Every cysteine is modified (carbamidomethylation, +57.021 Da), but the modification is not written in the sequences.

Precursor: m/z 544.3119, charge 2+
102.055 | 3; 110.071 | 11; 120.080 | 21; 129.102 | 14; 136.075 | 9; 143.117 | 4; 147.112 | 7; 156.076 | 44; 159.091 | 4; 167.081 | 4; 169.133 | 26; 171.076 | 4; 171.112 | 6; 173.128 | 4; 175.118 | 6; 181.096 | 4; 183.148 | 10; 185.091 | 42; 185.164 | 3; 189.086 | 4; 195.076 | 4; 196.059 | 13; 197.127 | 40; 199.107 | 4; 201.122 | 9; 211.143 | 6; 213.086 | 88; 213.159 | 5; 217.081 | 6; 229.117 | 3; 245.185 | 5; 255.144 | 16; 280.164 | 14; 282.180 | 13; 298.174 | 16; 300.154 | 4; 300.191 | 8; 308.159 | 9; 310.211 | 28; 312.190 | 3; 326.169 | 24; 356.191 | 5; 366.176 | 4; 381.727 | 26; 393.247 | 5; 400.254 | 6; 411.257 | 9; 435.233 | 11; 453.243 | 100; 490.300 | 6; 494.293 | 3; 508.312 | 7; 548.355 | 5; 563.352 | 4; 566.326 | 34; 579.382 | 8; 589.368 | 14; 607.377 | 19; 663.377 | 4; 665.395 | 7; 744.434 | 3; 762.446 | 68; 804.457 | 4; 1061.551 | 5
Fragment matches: 156.08 is y1 +H, 255.14 is y2 +V, 356.19 is y3 +T, 453.24 is y4 +P, 566.33 is y5 +L, 665.40 is y6 +V, 762.45 is y7 +P, 381.73 is y7^2+, 213.09 is b2 +DP, 326.17 is b3 +I, 435.23 is y4-H2O, 744.43 is y7-H2O, 195.08 is b2-H2O, 308.16 is b3-H2O, 185.09 is a2, 298.17 is a3, 169.13 is int(PV-CO), 171.11 is int(PT-CO), 173.13 is int(TV-CO), 181.10 is int(PT-H2O), 183.15 is int(PI-CO), 185.16 is int(VL-CO), 197.13 is int(PV), 199.11 is int(PT), 201.12 is int(TV), 211.14 is int(PI), 213.16 is int(VL), 310.21 is int(IPV), 312.19 is int(LPT), 411.26 is int(VLPT), 508.31 is int(PVLPT), 607.38 is int(PVLPTV), 110.07 is imm. H
ID: DPIPVLPTVH
Estimated confidence: almost certain
Alternative assignments: none
Elemental formula: C51H82N12O14
Share of listed intensity explained: 76%
Cleavages seen: 8 of 9
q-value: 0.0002
Observed mass: 1086.609 Da
Order not fixed by the main ion series: D1-P2

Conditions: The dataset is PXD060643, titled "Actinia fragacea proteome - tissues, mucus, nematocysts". Derived from Actinia fragacea. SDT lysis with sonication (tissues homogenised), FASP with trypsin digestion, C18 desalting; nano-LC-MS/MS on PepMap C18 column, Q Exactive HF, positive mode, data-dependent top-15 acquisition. Recorded for this sample: extract: SDT buffer protein extract, trypsin digest. Digest: trypsin. Tandem mass spectra were obtained on Q Exactive HF.